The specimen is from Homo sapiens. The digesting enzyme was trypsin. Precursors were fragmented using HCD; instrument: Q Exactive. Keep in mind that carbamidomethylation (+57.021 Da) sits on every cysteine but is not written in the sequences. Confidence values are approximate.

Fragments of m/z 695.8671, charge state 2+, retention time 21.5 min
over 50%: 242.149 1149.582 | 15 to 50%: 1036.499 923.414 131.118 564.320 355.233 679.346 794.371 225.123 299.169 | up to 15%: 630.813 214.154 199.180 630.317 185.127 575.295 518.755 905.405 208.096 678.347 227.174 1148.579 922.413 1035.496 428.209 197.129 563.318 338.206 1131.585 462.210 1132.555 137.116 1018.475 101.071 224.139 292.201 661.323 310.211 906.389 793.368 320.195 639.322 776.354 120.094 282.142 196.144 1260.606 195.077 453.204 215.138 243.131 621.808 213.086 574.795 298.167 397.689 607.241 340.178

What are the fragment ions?
185.13,y1
299.17,y2
428.21,y3
564.32,y4
679.35,y5
340.18,y5^2
794.37,y6
397.69,y6^2
923.41,y7
462.21,y7^2
1036.50,y8
518.76,y8^2
1149.58,y9
575.30,y9^2
639.32,y10^2
242.15,b2
355.23,b3
282.14,y2-NH3
905.41,y7-H2O
906.39,y7-NH3
453.20,y7-H2O^2
1132.56,y9-NH3
1260.61,y10-NH3
630.32,y10-H2O^2
630.81,y10-NH3^2
224.14,b2-H2O
225.12,b2-NH3
338.21,b3-NH3
214.15,a2
199.18,LL-CO internal
215.14,LE-CO internal
227.17,LL internal
243.13,LE internal
101.07,imm Q

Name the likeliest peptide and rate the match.
#1 LQLLEDDK(+8.01)ENR(+10.01) | confident, 99%

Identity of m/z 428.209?
m/z 428.209 is assigned as y3, that is, the last 3 residues (ENR), charge 1+.

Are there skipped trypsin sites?
None were missed.